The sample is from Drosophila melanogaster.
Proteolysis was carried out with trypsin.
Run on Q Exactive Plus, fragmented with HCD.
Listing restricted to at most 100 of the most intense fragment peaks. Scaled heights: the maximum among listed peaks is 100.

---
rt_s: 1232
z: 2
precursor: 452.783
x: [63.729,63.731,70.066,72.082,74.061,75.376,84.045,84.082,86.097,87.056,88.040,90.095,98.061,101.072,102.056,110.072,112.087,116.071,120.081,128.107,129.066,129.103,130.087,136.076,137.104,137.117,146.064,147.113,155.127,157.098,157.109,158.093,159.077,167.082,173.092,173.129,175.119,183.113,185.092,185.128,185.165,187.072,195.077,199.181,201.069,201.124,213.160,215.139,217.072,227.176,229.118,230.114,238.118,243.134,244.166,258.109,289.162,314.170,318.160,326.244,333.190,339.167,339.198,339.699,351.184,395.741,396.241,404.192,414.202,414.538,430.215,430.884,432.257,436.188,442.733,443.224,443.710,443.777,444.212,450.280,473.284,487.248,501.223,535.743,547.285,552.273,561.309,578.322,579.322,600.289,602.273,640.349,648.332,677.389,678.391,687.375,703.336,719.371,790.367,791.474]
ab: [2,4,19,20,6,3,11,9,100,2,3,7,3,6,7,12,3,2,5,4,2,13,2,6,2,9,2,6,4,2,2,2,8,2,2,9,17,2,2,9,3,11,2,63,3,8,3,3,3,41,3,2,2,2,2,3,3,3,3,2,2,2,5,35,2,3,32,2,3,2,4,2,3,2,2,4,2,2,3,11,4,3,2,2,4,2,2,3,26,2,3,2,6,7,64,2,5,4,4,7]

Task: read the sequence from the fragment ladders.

Precursor m/z 452.783, charge 2+, neutral mass 903.551 Da.

y ladder (C-terminus first), start = water + proton (19.018):
y1 185.128: +166.110 = R(+10.01)
y2 314.170: +129.042 = E
y3 450.280: +136.110 = K(+8.01)
y4 579.322: +129.042 = E
y5 678.391: +99.069 = V
y6 791.474: +113.083 = L/I
From the end of the y ladder to the whole peptide (MH+): 113.08 = L/I

b series, read from the N-terminus, beginning at a proton (1.007):
b2 227.176: +226.169 = a mass that would fit L/I + L/I
b3 326.244: +99.068 = V

The peptide matched here is LLVEK(+8.01)ER(+10.01); its mass is calculated as 903.551 Da. The masses do not tell L from I, so that choice is not read from the ladders.

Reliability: 98%
What each peak is: imm. L/I at 86.097 | y5 at 678.391 | a2 at 199.181 | b2 at 227.176 | y5^2 at 339.699 | y6^2 at 396.241 | y4 at 579.322 | imm. V at 72.082 | y3 at 450.280 | imm. E-H2O at 84.045 | y1 at 185.128 | internal VE-CO at 201.124 | imm. E at 102.056 | y6 at 791.474 | internal LV-CO at 185.165 | internal LV at 213.160 | internal VE at 229.118 | y2 at 314.170 | b3 at 326.244 | y4-H2O at 561.309 | precursor-H2O^2 at 443.777